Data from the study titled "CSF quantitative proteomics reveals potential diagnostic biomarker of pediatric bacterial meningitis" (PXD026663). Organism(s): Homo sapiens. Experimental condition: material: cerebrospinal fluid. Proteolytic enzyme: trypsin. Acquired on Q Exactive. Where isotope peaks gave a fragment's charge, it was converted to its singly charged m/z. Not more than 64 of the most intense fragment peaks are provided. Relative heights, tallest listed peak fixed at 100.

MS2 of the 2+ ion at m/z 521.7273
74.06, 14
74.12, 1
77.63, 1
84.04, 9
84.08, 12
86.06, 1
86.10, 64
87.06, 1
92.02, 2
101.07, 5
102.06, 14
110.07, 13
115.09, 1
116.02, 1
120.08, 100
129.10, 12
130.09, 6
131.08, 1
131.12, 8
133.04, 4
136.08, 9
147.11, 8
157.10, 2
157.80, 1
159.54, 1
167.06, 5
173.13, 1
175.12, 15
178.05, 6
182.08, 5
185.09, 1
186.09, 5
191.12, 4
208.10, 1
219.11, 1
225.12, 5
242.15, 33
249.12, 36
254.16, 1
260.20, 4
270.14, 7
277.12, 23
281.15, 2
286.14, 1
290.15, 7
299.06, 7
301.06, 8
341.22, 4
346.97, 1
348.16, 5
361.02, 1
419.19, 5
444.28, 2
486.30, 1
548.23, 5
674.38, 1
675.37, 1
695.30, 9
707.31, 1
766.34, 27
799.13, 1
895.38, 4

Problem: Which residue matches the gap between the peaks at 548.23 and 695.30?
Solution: A difference of 147.07 is observed; it matches phenylalanine (F), residue mass 147.07.

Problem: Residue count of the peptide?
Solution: Length: 8 residues.

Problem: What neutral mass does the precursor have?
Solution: The neutral mass is 1041.440 Da, from (m/z − 1.00728) × 2.

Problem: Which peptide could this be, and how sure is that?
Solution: FEAFEEDR
Estimated probability: 0.99
Competing matches: none

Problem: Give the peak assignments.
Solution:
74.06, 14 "?"
74.12, 1 "?"
77.63, 1 "?"
84.04, 9 "E-18 immonium"
84.08, 12 "?"
86.06, 1 "?"
86.10, 64 "?"
87.06, 1 "?"
92.02, 2 "?"
101.07, 5 "?"
102.06, 14 "E immonium"
110.07, 13 "?"
115.09, 1 "?"
116.02, 1 "?"
120.08, 100 "F immonium"
129.10, 12 "?"
130.09, 6 "?"
131.08, 1 "?"
131.12, 8 "?"
133.04, 4 "?"
136.08, 9 "?"
147.11, 8 "?"
157.10, 2 "?"
157.80, 1 "?"
159.54, 1 "?"
167.06, 5 "?"
173.13, 1 "?"
175.12, 15 "y(1)"
178.05, 6 "?"
182.08, 5 "?"
185.09, 1 "?"
186.09, 5 "?"
191.12, 4 "int. AF-28"
208.10, 1 "?"
219.11, 1 "int. AF"
225.12, 5 "?"
242.15, 33 "?"
249.12, 36 "a(2)"
254.16, 1 "?"
260.20, 4 "?"
270.14, 7 "?"
277.12, 23 "b(2)"
281.15, 2 "?"
286.14, 1 "?"
290.15, 7 "y(2)"
299.06, 7 "?"
301.06, 8 "?"
341.22, 4 "?"
346.97, 1 "?"
348.16, 5 "b(3)"
361.02, 1 "?"
419.19, 5 "y(3)"
444.28, 2 "?"
486.30, 1 "?"
548.23, 5 "y(4)"
674.38, 1 "?"
675.37, 1 "?"
695.30, 9 "y(5)"
707.31, 1 "?"
766.34, 27 "y(6)"
799.13, 1 "?"
895.38, 4 "y(7)"

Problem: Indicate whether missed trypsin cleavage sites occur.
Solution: No missed cleavages.

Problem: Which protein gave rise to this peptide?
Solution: Seizure 6-like protein 2 (SEZ6L2, Q6UXD5), residues 456 to 463.